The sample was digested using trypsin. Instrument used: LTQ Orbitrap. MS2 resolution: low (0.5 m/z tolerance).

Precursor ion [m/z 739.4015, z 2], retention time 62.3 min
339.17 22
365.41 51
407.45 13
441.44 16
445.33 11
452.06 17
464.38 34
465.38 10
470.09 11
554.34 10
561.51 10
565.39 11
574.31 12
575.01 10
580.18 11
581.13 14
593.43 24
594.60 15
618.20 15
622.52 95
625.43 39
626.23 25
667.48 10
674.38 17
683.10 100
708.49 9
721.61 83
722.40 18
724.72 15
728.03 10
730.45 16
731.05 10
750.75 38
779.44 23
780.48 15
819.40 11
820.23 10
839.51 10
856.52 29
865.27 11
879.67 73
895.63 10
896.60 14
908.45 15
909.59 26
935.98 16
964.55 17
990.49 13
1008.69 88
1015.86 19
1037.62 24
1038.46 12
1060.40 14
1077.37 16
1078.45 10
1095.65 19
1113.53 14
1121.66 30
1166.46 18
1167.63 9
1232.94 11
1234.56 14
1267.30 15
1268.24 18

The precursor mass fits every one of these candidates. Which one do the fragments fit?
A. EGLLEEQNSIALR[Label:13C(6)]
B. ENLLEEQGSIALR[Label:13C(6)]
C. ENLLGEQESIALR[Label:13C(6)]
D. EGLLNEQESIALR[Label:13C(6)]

Option B.

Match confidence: 99%
Fragment matches: 622.52: y6, 1008.69: y9, 879.67: y8, 365.41: y3, 750.75: y7, 1121.66: y10, 856.52: b7, 1095.65: b10-H2O, 730.45: prec-H2O(2+), 618.20: y11(2+), 896.60: b8-NH3, 565.39: y5, 561.51: y10(2+), 895.63: b8-H2O, 839.51: b7-NH3